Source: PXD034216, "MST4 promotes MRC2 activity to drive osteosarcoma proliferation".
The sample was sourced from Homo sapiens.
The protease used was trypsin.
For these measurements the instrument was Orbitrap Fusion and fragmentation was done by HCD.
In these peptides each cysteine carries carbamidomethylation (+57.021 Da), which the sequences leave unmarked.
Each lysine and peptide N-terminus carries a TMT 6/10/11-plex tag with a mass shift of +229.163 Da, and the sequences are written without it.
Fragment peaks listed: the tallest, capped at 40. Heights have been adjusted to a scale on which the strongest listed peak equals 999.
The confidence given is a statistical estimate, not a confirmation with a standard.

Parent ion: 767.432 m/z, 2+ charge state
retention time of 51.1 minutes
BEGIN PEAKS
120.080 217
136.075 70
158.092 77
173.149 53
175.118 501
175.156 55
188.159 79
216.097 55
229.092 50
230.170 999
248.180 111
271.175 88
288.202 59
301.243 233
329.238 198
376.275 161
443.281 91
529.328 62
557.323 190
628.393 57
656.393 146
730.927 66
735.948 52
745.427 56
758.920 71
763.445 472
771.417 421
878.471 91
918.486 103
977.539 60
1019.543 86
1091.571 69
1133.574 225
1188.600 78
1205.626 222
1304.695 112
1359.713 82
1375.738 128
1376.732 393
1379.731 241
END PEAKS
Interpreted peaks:
| m/z | ion |
|---|---|
| 175.118 | y1 |
| 288.202 | y2 |
| 763.445 | y6 |
| 878.471 | y7 |
| 977.539 | y8 |
| 1091.571 | y9 |
| 1205.626 | y10 |
| 329.238 | b1 |
| 443.281 | b2 |
| 557.323 | b3 |
| 656.393 | b4 |
| 771.417 | b5 |
| 918.486 | b6 |
| 1019.543 | b7 |
| 1133.574 | b8 |
| 158.092 | y1-NH3 |
| 271.175 | y2-NH3 |
| 745.427 | y6-H2O |
| 1188.600 | y10-NH3 |
| 301.243 | a1 |
| 529.328 | a3 |
| 628.393 | a4 |
| 758.920 | precursor-NH3^2+ |
| 216.097 | int TN |
| 229.092 | int NN |
| 120.080 | F immonium |
| 230.170 | cleaved tag |
Top hit: VNNVDFTNIIR
Estimated confidence: 99%
Modified residues: only the fixed ones
Theoretical neutral mass: 1532.8514 Da
Intensity explained: 76%
Bonds covered: 10 of 10
Neutral mass: 1532.849 Da